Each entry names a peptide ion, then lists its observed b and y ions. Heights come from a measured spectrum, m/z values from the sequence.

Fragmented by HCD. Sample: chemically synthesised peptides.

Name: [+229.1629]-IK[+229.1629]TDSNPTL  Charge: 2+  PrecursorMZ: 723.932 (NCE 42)
mz 132.1019 abund 2 y1+
mz 233.1496 abund 22 y2+
mz 330.2024 abund 20 y3+
mz 343.2543 abund 16 b1+
mz 458.7970 abund 100 b4++
mz 502.3130 abund 21 b5++
mz 559.3345 abund 81 b6++
mz 607.8609 abund 12 b7++
mz 658.3847 abund 4 b8++
mz 700.5121 abund 6 b2+
mz 916.5868 abund 14 b4+
mz 1003.6188 abund 4 b5+
mz 1104.6099 abund 2 y8+
mz 1117.6617 abund 17 b6+

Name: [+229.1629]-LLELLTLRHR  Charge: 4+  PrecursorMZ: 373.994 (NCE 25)
mz 175.1190 abund 19 y1+
mz 265.8365 abund 2 y6+++
mz 291.1852 abund 5 y4++
mz 303.5311 abund 2 y7+++
mz 312.1779 abund 5 y2+
mz 341.7090 abund 45 y5++
mz 343.2543 abund 72 b1+
mz 398.2510 abund 100 y6++
mz 454.7931 abund 95 y7++
mz 456.3383 abund 62 b2+
mz 519.3143 abund 35 y8++
mz 585.3809 abund 54 b3+
mz 682.4107 abund 1 y5+
mz 698.4650 abund 10 b4+

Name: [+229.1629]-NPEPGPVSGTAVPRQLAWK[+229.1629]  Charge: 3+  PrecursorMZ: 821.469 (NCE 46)
mz 344.2131 abund 100 b1+
mz 376.2757 abund 30 y1+
mz 441.2659 abund 16 b2+
mz 562.3550 abund 22 y2+
mz 564.3480 abund 5 y7++
mz 570.3085 abund 41 b3+
mz 633.3922 abund 13 y3+
mz 667.3613 abund 7 b4+
mz 724.3827 abund 21 b5+
mz 728.4353 abund 2 y11++
mz 746.4763 abund 6 y4+
mz 771.9514 abund 4 y12++
mz 870.0119 abund 2 y14++
mz 874.5348 abund 5 y5+
mz 898.5226 abund 2 y15++
mz 920.5039 abund 2 b7+
mz 947.0490 abund 4 y16++
mz 1127.6887 abund 6 y7+
mz 1542.8954 abund 2 y12+